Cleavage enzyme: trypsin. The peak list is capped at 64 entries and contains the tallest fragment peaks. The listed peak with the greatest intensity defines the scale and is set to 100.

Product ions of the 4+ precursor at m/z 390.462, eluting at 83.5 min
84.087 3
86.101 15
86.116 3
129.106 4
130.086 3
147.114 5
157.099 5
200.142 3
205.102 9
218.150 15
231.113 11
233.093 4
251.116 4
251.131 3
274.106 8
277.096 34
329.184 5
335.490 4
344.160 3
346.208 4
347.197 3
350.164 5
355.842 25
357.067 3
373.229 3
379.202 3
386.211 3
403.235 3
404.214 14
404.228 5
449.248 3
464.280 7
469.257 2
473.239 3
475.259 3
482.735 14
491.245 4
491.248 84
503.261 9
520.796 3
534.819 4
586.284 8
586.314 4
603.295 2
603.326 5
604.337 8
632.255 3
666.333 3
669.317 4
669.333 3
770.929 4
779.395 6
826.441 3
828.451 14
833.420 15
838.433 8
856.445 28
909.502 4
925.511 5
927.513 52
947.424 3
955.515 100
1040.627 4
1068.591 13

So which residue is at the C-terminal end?
It is lysine (K).

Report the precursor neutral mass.
By the relation M = (m/z − 1.00728) × 4, M is 1557.819 Da.

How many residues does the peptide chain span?
It contains 14 residues.

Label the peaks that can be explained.
y1-NH3 130.086 | y1 147.114 | y2-H2O 200.142 | y2 218.150 | internal SGE 274.106 | y3-H2O 329.184 | y3 347.197 | prec-NH3^4 386.211 | y4 404.214 | y13^3 449.248 | b8-H2O^2 469.257 | y5-H2O 473.239 | y5 491.245 | y6-H2O 586.314 | y6 604.337 | a7 828.451 | b7-H2O 838.433 | b7 856.445 | a8 927.513 | b8 955.515 | b9 1068.591

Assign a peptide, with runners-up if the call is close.
[Carbamidomethyl]-RTNRPSSVISGEAK
Confidence: 85%

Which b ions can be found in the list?
b7, b8 and b9.

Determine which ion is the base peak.
m/z 955.515 corresponds to b8, i.e. the first 8 residues (RTNRPSSV), charge 1+.